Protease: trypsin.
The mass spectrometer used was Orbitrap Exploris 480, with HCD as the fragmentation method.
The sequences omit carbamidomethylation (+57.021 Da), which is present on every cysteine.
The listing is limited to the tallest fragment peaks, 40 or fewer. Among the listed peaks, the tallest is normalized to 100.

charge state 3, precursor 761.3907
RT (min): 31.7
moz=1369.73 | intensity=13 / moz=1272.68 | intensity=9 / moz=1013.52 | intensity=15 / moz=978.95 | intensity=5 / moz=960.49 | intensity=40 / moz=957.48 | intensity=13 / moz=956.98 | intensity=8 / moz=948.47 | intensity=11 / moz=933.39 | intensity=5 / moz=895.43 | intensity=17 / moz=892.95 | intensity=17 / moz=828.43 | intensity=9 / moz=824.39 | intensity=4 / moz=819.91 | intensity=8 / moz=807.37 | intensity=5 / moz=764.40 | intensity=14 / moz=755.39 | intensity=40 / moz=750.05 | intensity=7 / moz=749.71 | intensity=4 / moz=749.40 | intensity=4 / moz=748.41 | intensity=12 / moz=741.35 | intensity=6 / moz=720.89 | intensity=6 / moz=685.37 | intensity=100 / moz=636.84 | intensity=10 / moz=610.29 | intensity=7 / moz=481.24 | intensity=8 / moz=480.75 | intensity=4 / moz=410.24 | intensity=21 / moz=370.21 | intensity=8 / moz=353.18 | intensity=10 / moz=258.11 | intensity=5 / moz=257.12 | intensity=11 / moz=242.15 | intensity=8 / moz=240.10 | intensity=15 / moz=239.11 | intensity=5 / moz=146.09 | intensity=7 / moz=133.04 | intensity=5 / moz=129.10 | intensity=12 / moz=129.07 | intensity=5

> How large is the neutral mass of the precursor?
2281.150 Da, i.e. (m/z − 1.00728) × 3.

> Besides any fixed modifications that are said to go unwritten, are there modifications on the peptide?
No, there is none to report.

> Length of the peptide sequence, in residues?
20 residues long.

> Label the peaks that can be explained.
- 748.41: y6
- 960.49: y8 +PD
- 480.75: y8^2
- 1272.68: y11 +PSK
- 636.84: y11^2
- 1369.73: y12 +P
- 685.37: y12^2
- 720.89: y13^2 +A
- 764.40: y14^2 +S
- 828.43: y15^2 +Q
- 892.95: y16^2 +E
- 956.98: y17^2 +Q
- 1013.52: y18^2 +L
- 257.12: b2 +QQ
- 370.21: b3 +L
- 819.91: y15-NH3^2
- 948.47: y17-NH3^2
- 239.11: b2-H2O
- 240.10: b2-NH3
- 353.18: b3-NH3
- 481.24: b4-NH3
- 610.29: b5-NH3
- 824.39: b7-H2O
- 895.43: b8-H2O
- 755.39: prec-H2O^3
- 242.15: QL internal
- 258.11: QE internal
- 410.24: PPSK internal
- 957.48: y17^2 M+1

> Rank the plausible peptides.
- QQLQEQSAPPSKPDGQLQFR	99%

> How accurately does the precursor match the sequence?
The theoretical m/z is 761.3890, which gives an error of +2.3 ppm.